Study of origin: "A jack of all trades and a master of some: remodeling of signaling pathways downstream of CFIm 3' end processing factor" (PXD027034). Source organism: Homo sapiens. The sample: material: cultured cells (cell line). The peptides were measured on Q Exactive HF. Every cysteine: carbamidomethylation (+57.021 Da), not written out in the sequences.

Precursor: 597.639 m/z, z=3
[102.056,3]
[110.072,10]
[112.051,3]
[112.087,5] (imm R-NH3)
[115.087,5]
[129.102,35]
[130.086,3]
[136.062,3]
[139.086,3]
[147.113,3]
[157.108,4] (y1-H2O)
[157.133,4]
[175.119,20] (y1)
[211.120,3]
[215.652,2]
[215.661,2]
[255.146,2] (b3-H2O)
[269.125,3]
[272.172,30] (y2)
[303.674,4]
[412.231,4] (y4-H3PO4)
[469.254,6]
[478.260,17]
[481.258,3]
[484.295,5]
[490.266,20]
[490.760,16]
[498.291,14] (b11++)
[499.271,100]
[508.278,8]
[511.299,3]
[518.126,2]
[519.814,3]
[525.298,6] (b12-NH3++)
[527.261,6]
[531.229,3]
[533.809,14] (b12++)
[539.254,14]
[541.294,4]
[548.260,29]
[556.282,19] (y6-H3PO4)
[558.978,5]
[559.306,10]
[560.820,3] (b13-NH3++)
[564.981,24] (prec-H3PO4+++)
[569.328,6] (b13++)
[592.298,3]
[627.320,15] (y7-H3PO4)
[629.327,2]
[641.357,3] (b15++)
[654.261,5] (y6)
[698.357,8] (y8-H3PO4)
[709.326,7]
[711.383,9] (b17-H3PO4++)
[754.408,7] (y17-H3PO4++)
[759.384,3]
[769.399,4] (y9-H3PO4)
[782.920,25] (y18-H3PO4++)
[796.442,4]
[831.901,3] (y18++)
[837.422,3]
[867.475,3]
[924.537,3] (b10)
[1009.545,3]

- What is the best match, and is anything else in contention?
  KGSGKRPAAAAAAGSAS(ph)PR, probability 98%

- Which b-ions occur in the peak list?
  b10, b11, b12, b13 and b15.

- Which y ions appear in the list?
  y1, y2, y6 and y18.

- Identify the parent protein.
  ATPase WRNIP1 (WRNIP1, Q96S55), residues 137 to 155.